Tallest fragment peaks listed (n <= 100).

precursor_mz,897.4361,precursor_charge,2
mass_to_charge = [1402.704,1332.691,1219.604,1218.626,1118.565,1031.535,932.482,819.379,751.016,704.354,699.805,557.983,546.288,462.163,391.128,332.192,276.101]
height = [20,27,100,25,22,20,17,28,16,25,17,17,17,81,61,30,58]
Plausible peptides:
1) M[Oxidation]QDAITSVIN[Deamidated]SADVQGK (99%)
Modified residues: oxidation on M1 and deamidation on N10 | Formula: C73H124N20O30S | Precursor error: +3.5 ppm | Cleavages seen: 10 of 16
What each peak is: 1219.604 is y12, 462.163 is b4, 391.128 is b3, 276.101 is b2, 332.192 is y3, 819.379 is y8, 1332.691 is y13, 704.354 is y7, 1118.565 is y11, 1031.535 is y10, 546.288 is y5

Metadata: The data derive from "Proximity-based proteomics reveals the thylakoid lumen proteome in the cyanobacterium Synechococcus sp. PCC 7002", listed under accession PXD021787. The study covers Synechococcus sp. and Picosynechococcus sp. PCC 7002. Recorded for this sample: strain: PCC 7002; material: cells; medium: A+ medium, 37 °C, continuous light; treatment: biotin-phenol 2.5 mM 30 min then H2O2 10 mM 1 min (APEX2 labelling); extract: streptavidin enrichment of biotinylated proteins, on-bead trypsin digest. Proteins were cut into peptides with trypsin. Note that the instrument was Q Exactive HF-X. The peak lists were processed by MaxQuant, which moves fragments of known charge to their 1+ m/z.